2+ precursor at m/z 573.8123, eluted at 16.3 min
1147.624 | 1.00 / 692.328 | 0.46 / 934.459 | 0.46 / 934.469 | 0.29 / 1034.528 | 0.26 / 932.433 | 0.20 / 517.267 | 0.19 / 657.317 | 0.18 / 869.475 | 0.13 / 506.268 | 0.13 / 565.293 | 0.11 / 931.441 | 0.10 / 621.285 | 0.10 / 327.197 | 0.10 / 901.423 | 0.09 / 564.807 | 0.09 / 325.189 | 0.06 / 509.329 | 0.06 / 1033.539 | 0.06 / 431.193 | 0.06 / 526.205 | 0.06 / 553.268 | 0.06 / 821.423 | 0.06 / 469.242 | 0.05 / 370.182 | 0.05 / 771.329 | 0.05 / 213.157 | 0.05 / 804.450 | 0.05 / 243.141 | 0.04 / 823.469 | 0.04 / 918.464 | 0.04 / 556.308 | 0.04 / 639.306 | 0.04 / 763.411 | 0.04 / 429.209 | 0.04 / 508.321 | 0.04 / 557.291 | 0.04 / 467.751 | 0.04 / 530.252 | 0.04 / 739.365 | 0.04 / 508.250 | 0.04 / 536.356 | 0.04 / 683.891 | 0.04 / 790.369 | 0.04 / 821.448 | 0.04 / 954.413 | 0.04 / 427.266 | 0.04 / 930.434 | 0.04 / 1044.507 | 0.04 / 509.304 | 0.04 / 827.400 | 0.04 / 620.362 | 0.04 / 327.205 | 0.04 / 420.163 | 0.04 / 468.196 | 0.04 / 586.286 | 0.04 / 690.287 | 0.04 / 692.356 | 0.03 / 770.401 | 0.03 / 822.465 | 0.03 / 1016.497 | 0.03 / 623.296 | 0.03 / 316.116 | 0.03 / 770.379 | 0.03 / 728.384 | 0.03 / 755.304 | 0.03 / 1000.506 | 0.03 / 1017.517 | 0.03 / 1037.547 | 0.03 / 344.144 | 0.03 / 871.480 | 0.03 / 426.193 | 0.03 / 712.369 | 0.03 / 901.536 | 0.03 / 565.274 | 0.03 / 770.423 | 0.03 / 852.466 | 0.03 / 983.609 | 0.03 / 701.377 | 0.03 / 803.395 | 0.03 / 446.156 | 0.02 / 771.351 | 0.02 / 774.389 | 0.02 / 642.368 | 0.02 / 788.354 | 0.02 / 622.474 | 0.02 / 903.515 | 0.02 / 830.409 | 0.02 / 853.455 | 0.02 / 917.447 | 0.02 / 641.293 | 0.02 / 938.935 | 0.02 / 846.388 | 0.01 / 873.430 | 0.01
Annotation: 506.268 y4; 621.285 y5 +D; 692.328 y6 +A; 934.469 y8 +NK; 1033.539 y9 +V; 517.267 y9^2; 213.157 b2 +LV; 327.205 b3 +N; 770.401 b7; 869.475 b8 +V; 1000.506 b9 +M; 803.395 y7-NH3; 917.447 y8-NH3; 1016.497 y9-NH3; 508.321 b5-H2O; 509.304 b5-NH3; 564.807 precursor-H2O^2; 565.293 precursor-NH3^2; 316.116 internal-ADE; 344.144 internal-DEV; 429.209 internal-NKAD
Candidate: LVNKADEVMK
How sure: 99%
Could also be: none
PTMs: none
Elemental formula: C49H87N13O16S
Calculated monoisotopic mass: 1145.6114 Da
Precursor error: -1.2 ppm
Intensity explained: 29%
Backbone bonds with an ion: 9 of 9
Order not shown by the fragments: none

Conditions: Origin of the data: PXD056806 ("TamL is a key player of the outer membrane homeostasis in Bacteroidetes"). The sample material stems from Flavobacterium johnsoniae. Sample conditions: medium: CYE medium. Digestion of the proteins employed trypsin. Source instrument: timsTOF Pro.